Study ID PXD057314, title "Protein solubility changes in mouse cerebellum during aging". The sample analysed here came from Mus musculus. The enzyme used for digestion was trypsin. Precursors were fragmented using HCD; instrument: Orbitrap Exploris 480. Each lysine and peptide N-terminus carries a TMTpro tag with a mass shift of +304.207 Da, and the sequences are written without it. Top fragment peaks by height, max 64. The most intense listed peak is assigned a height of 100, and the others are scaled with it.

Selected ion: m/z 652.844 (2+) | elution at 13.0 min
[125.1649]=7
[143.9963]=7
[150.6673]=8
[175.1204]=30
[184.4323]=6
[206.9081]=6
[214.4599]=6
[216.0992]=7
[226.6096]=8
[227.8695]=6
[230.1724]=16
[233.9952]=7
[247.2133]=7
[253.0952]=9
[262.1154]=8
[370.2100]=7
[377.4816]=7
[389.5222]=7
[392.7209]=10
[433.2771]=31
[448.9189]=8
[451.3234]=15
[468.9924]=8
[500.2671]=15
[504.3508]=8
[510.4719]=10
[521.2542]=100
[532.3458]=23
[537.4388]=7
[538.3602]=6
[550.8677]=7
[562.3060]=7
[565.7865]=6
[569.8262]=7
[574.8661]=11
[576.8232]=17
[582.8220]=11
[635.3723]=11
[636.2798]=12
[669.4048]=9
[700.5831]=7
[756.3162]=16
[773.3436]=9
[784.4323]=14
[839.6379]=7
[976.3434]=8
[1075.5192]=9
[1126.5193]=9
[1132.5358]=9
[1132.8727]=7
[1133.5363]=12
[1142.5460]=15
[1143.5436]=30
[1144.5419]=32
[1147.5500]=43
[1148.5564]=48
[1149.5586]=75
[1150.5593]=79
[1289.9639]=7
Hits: {"QVHDTNMR": "very high"}
Modified residues: only the fixed ones | Chemical formula: C47[13C]7H90N16[15N]2O17S | Precursor neutral mass: 1303.673 Da | Residues the ladder does not order: T5-N6
Peak annotations: 175.1204 y_1 | 392.7209 b_4++ | 433.2771 b_1 | 500.2671 b_6++ | 504.3508 a_2 | 521.2542 y_4 | 532.3458 b_2 | 565.7865 b_7++ | 636.2798 y_5 | 669.4048 b_3 | 756.3162 y_6-NH3 | 773.3436 y_6 | 784.4323 b_4